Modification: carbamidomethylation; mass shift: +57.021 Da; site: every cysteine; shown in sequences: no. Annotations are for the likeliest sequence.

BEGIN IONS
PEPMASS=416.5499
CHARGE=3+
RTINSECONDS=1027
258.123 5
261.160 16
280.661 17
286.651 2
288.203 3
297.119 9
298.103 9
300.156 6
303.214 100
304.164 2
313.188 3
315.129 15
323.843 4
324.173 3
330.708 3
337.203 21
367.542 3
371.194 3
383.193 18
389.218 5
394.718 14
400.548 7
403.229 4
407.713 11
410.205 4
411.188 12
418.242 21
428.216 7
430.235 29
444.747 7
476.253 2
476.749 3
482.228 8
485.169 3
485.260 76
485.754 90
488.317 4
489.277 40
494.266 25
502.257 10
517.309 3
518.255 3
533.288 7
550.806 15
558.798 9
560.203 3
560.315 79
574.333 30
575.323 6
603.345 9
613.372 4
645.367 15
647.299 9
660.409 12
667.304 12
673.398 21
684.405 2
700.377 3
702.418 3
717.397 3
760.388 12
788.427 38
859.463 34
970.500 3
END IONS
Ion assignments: y(2) 304.16; y(3) 403.23; y(7)²⁺ 444.75; y(8)²⁺ 502.26; y(4) 518.26; y(9)²⁺ 558.80; y(5) 647.30; y(6) 760.39
Proposed peptides: {"MIDKLEDVER": 0.90}
Mods: none
Chemical formula: C52H90N14O19S
Calculated mass: 1246.6227 Da
Precursor error: +4.1 ppm
Matched intensity: 6%
Backbone bonds with an ion: 8 of 9
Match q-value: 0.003
Taxon: Myxococcus xanthus
Neutral mass: 1246.628 Da
Probable second peptide in the scan: FLQADIAADKR/3 at m/z 416.56, with b(2) 261.16; y(2) 303.21; b(3) 389.22; y(3) 418.24; y(4) 489.28; y(5) 560.32; y(6) 673.40; y(7) 788.43; y(8) 859.46

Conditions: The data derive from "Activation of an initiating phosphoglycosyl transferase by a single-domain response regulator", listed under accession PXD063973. Species of origin: Myxococcus xanthus DK 1622. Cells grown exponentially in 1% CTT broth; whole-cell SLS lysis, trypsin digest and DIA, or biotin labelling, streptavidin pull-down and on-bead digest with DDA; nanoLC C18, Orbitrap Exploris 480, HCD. Experimental condition: strain: DK1622 background; material: cells. Peptides were generated by digestion with trypsin. Measured on Orbitrap Exploris 480 (HCD).